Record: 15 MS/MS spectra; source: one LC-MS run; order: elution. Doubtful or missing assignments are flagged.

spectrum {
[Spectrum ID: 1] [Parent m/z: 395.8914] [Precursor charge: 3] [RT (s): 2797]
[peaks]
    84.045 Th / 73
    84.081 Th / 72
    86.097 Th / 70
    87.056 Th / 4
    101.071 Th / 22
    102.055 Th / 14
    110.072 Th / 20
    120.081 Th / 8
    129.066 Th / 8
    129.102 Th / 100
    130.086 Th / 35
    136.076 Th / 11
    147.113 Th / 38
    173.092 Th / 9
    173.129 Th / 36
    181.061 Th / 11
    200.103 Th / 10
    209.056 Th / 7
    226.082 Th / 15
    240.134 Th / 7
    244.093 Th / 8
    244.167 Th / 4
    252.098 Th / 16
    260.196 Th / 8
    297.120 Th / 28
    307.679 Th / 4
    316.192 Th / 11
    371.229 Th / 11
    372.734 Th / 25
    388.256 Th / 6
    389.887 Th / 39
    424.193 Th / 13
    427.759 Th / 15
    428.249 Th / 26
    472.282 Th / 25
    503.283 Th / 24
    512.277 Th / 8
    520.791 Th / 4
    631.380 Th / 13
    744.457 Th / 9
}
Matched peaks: nothing assigned
Peptide: unknown

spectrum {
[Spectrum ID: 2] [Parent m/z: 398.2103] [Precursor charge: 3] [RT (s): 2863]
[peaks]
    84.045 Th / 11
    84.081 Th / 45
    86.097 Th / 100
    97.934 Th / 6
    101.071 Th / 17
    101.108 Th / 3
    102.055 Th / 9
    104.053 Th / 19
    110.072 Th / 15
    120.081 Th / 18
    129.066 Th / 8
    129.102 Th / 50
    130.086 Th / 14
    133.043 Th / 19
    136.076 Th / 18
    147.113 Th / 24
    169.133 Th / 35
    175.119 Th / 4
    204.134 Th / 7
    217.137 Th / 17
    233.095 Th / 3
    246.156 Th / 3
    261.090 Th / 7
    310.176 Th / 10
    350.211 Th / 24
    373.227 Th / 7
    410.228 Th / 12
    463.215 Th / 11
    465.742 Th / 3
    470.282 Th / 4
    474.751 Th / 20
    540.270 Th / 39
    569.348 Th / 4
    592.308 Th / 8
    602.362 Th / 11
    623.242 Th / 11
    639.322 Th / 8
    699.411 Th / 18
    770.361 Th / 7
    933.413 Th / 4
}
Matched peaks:
147.113,y1
310.176,y2
592.308,y5
410.228,y7++
474.751,y8++
540.270,y9++
129.102,y1-H2O
130.086,y1-NH3
465.742,y8-H2O++
217.137,a2
233.095,int(ME-CO)
261.090,int(ME)
84.045,immonium E-H2O
84.081,immonium K-NH3
86.097,immonium L/I
101.071,immonium Q
101.108,immonium K
102.055,immonium E
104.053,immonium M
136.076,immonium Y
Peptide: IMEARPGQYK
Confidence in the match: 98%
Share of listed intensity explained: 66%; Stretches of unproven order: A4-R5, P6-Q8

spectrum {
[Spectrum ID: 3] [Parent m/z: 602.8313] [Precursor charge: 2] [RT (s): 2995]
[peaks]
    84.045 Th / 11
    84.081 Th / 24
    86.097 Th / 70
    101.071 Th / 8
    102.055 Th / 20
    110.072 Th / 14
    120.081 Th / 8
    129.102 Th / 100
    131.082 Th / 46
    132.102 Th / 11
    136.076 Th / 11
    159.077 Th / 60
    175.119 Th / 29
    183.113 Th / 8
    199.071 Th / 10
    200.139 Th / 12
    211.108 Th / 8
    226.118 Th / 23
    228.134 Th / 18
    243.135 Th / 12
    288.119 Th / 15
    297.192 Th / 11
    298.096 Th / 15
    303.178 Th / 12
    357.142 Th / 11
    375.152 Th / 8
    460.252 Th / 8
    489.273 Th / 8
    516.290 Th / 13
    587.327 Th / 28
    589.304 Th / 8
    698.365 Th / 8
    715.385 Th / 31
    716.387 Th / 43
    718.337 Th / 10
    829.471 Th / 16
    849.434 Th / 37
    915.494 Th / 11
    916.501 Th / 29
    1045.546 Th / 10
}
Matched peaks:
175.119,y1
849.434,y6
489.273,y7++
228.134,b2
916.501,b7
211.108,b2-NH3
101.071,a1
200.139,a2
84.045,immonium Q-NH3
84.081,immonium K-NH3
120.081,immonium F
Peptide: QVKVWFQNR
Confidence in the match: 50%

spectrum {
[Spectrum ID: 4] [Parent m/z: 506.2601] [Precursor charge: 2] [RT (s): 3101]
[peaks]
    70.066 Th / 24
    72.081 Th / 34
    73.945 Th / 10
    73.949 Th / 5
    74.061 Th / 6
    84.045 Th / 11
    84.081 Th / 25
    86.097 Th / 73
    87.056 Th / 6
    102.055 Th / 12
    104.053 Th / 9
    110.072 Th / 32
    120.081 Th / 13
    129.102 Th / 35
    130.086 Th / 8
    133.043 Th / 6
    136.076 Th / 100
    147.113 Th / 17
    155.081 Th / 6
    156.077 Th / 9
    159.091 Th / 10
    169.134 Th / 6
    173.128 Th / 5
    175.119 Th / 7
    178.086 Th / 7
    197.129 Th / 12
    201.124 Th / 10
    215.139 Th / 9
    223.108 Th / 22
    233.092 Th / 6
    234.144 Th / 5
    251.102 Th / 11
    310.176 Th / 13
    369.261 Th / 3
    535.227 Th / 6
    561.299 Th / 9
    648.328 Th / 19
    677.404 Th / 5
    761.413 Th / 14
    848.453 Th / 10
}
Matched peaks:
147.113,y1
234.144,y2
561.299,y6
648.328,y7
761.413,y8
848.453,y9
251.102,b2
129.102,y1-H2O
130.086,y1-NH3
233.092,b2-H2O
223.108,a2
173.128,int(SL-CO)
201.124,int(SL)
72.081,immonium V
84.081,immonium K-NH3
86.097,immonium L/I
87.056,immonium N
136.076,immonium Y
Peptide: YSLSGNGVSK
Confidence in the match: 95%
Share of listed intensity explained: 65%; Stretches of unproven order: G5-V8

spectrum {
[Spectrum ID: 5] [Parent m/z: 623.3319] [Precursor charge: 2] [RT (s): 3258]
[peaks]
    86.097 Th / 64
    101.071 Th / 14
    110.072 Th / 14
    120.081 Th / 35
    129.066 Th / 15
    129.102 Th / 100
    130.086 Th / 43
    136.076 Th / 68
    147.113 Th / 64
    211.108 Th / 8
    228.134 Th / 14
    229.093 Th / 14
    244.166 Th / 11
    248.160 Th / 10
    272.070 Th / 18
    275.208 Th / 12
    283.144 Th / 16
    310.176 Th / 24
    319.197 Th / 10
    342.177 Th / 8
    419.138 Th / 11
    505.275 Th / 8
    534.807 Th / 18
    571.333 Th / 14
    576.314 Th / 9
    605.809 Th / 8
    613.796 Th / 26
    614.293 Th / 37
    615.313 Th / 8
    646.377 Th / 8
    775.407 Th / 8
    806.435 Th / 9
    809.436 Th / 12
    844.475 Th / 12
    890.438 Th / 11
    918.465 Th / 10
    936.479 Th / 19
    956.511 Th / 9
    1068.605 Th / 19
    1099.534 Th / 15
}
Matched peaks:
147.113,y1
310.176,y2
936.479,b8
1099.534,b9
129.102,y1-H2O
130.086,y1-NH3
918.465,b8-H2O
86.097,immonium L/I
136.076,immonium Y
Peptide: LRDYLSSTYK
Confidence in the match: 35%

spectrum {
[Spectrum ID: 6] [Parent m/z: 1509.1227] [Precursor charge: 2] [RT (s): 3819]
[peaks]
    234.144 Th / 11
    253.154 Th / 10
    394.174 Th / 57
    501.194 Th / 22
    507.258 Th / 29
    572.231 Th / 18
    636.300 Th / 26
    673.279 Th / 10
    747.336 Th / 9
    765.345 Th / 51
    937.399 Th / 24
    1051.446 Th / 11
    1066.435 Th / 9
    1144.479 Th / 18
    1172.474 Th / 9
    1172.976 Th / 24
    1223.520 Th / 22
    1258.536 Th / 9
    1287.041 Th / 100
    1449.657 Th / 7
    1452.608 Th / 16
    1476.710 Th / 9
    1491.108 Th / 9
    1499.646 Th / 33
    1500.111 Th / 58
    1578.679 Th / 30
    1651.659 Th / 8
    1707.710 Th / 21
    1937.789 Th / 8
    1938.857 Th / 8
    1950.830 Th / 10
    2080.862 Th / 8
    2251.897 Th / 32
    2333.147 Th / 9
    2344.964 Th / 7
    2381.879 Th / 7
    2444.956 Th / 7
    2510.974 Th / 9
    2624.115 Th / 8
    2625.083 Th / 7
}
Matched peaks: nothing assigned
Peptide: none found

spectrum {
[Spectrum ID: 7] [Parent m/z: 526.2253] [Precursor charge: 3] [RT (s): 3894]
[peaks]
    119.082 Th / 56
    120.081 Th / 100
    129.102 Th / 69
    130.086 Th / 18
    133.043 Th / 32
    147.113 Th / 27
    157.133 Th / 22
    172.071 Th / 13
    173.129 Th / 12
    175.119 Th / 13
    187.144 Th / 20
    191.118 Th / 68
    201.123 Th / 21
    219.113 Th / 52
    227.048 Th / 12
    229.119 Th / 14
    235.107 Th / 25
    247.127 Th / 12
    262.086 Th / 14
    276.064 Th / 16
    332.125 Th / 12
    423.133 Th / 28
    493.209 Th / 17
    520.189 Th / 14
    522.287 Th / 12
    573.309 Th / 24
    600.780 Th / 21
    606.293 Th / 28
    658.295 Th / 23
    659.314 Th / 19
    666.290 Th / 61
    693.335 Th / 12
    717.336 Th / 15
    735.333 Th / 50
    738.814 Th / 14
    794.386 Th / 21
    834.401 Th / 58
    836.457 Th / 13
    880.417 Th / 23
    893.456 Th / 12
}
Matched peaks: nothing assigned
Peptide: no confident match

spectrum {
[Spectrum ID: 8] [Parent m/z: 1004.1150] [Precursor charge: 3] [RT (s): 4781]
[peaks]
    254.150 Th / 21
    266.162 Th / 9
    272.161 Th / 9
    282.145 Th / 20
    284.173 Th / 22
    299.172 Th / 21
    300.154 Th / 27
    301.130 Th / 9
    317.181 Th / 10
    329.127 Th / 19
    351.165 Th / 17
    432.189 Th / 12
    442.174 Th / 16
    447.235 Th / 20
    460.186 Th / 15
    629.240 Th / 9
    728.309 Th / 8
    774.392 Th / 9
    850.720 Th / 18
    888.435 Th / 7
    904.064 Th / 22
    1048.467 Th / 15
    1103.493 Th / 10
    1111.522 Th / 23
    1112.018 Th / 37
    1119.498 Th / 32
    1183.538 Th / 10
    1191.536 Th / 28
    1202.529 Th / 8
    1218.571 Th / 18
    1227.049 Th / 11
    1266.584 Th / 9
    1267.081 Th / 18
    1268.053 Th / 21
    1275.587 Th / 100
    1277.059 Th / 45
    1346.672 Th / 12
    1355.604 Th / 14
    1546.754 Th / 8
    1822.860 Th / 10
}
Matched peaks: nothing assigned
Peptide: unassigned

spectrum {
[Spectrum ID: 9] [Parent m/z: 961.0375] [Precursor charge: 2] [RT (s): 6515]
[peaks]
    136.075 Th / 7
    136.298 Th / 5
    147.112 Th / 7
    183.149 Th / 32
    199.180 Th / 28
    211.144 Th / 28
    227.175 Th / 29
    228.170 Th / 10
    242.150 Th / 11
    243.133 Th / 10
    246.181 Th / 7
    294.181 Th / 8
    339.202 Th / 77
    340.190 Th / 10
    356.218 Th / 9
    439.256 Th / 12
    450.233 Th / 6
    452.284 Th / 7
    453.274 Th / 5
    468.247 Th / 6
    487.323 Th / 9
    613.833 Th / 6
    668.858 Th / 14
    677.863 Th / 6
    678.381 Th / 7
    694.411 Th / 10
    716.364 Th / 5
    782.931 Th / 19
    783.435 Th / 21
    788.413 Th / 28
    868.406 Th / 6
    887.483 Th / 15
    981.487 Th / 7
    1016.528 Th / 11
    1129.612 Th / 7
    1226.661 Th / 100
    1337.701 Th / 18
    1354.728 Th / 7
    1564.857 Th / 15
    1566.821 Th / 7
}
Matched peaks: nothing assigned
Peptide: unassigned

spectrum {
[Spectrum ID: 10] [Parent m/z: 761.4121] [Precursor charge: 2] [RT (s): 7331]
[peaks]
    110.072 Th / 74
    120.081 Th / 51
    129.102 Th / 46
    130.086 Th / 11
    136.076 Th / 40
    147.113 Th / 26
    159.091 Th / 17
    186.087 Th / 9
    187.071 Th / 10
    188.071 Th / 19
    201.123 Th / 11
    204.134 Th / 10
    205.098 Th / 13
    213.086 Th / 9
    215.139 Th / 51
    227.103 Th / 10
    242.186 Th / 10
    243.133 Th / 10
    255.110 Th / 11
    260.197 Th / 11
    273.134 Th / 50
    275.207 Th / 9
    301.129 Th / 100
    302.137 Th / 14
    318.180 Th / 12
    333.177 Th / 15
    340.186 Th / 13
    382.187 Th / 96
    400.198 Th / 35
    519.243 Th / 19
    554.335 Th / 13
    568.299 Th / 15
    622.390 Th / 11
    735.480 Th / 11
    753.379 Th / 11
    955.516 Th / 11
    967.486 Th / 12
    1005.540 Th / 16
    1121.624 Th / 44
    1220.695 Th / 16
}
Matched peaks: nothing assigned
Peptide: not identified

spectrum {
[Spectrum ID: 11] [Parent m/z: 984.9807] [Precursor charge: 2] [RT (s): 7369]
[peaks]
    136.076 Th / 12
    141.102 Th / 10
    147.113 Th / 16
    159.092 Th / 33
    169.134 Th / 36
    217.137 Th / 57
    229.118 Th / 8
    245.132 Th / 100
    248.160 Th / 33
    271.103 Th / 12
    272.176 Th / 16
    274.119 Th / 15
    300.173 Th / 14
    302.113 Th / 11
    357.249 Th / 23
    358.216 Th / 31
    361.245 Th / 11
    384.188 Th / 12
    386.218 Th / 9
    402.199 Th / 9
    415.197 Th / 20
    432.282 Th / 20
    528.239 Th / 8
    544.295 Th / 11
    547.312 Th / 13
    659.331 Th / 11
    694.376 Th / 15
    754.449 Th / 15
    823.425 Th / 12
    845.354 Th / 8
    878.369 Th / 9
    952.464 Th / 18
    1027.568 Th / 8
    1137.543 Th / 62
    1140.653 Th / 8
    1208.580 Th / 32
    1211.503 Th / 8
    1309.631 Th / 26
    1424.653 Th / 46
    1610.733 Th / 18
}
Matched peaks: nothing assigned
Peptide: unassigned

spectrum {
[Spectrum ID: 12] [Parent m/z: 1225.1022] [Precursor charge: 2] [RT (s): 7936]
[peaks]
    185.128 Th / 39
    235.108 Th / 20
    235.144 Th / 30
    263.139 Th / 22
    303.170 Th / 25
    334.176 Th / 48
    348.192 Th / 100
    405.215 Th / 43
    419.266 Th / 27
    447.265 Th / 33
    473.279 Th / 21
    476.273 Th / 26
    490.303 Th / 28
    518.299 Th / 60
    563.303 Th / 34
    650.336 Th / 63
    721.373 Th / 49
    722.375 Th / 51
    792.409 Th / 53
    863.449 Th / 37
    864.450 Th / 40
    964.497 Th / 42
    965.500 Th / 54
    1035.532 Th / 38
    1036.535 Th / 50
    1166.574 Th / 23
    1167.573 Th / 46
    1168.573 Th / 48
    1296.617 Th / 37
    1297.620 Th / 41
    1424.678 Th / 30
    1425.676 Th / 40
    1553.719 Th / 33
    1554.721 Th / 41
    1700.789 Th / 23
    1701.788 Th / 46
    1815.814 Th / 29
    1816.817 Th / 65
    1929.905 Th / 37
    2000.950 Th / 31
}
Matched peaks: nothing assigned
Peptide: no peptide assigned

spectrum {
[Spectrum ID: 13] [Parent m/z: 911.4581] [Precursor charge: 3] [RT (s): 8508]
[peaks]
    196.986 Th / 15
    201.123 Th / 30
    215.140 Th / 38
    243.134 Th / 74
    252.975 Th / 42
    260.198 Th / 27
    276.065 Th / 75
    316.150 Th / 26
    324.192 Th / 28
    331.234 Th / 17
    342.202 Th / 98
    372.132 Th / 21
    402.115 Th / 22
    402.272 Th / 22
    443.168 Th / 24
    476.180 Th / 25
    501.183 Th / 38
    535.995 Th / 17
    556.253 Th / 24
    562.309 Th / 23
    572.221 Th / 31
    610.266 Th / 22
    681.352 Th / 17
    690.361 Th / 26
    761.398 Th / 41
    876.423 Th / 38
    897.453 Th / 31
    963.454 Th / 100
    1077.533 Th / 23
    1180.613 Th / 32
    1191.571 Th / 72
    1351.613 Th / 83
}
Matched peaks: nothing assigned
Peptide: none found

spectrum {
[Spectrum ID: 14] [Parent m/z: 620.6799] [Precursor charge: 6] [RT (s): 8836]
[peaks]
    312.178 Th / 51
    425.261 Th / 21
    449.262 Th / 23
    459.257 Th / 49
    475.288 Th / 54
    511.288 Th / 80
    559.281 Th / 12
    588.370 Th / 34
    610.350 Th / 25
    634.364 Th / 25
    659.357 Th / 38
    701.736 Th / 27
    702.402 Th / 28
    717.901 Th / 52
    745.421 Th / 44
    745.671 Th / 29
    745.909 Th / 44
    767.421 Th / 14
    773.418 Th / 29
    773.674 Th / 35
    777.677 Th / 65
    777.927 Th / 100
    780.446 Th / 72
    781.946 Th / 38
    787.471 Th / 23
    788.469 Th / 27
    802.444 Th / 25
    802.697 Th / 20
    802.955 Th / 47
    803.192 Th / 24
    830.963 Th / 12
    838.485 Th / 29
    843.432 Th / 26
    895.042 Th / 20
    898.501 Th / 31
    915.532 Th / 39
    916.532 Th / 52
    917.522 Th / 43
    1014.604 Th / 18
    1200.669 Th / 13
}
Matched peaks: nothing assigned
Peptide: none found

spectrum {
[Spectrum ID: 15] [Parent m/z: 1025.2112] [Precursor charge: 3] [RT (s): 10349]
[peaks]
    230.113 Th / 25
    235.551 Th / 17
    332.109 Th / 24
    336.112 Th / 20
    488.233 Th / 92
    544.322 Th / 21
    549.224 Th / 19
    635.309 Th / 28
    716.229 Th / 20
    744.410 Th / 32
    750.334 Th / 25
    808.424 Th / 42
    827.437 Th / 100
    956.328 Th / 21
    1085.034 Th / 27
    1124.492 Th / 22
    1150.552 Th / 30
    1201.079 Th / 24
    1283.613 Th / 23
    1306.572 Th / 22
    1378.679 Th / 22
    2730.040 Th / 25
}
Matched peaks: nothing assigned
Peptide: unidentified

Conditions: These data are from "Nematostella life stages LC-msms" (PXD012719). The biological material was derived from Nematostella vectensis. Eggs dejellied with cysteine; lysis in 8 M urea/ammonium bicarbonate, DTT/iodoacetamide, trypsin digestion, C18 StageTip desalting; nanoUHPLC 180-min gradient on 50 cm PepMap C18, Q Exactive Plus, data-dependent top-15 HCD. The proteins had been digested by trypsin. The peptide ions were fragmented by HCD.